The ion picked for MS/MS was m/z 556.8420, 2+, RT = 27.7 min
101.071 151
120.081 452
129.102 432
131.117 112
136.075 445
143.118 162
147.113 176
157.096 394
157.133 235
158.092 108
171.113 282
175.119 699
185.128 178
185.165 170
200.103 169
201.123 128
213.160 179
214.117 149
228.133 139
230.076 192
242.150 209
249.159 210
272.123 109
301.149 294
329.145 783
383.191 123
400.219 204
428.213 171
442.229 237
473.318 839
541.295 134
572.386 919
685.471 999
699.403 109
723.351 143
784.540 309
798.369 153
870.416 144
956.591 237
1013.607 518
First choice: VGGDVLVGLKR
Conf.: firm
Elemental formula: C49H89N15O14
Precursor mass error: -1.7 ppm
Share of listed intensity explained: 70%
Bond coverage: 8 of 10
From protein: Uncharacterized protein (PCOR1329_LOCUS34931, A0ABN9T2K6)
Protein positions: 87-97
Annotated peaks: y1 +R (175.119) | y4 +GLK (473.318) | y5 +V (572.386) | y6 +L (685.471) | y7 +V (784.540) | y9 +GD (956.591) | y10 +G (1013.607) | b2 +VG (157.096) | b3 +G (214.117) | b4 +D (329.145) | b5 +V (428.213) | b6 +L (541.295) | y1-17 (158.092) | a2 (129.102) | a4 (301.149) | a5 (400.219) | int(GL-28) (143.118) | int(GL) (171.113) | int(VL-28) (185.165) | int(VL) (213.160) | int(GGD) (230.076) | int(GDV) (272.123)

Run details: Species sampled: Prorocentrum donghaiense. Digestion was done with trypsin. MS instrument: Q Exactive HF | fragmentation: HCD.